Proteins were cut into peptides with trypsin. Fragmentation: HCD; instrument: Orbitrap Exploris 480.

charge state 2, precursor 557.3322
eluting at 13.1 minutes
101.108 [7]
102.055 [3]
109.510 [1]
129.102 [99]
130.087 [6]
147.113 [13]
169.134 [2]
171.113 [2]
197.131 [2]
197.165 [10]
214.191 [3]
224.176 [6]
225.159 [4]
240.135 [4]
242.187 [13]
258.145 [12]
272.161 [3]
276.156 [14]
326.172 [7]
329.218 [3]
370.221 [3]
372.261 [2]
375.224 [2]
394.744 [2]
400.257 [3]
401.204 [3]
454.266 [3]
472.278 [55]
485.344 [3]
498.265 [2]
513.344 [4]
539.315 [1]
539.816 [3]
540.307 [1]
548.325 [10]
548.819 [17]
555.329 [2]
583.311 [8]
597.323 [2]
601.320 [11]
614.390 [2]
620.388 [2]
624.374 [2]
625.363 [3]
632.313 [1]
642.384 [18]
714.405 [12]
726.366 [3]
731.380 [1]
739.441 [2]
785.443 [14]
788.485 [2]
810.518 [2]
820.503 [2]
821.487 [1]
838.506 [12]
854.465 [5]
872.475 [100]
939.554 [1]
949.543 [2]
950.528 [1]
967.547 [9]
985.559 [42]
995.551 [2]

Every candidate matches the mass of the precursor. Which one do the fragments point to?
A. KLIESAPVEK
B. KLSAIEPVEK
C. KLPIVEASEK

Selected: B, KLSAIEPVEK. Compare the matched b and y ions: 13 for A, 18 for B and 7 for C.

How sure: high, 99%
Annotation: 101.11 a1, 102.06 immonium E, 129.10 y1-H2O, 130.09 y1-NH3, 147.11 y1, 169.13 int PV-CO, 197.13 int PV, 214.19 a2, 224.18 b2-H2O, 225.16 b2-NH3, 242.19 b2, 258.15 y2-H2O, 272.16 int LSA, 276.16 y2, 326.17 int EPV, 329.22 b3, 370.22 b7^2, 372.26 a4, 375.22 y3, 400.26 b4, 401.20 int SAIE, 454.27 y4-H2O, 472.28 y4, 485.34 a5, 513.34 b5, 548.33 precursor-H2O^2, 548.82 precursor-NH3^2, 583.31 y5-H2O, 601.32 y5, 614.39 a6, 624.37 b6-H2O, 625.36 b6-NH3, 642.38 b6, 714.41 y6, 739.44 b7, 785.44 y7, 820.50 b8-H2O, 821.49 b8-NH3, 838.51 b8, 854.47 y8-H2O, 872.48 y8, 939.55 a9, 949.54 b9-H2O, 950.53 b9-NH3, 967.55 b9, 985.56 y9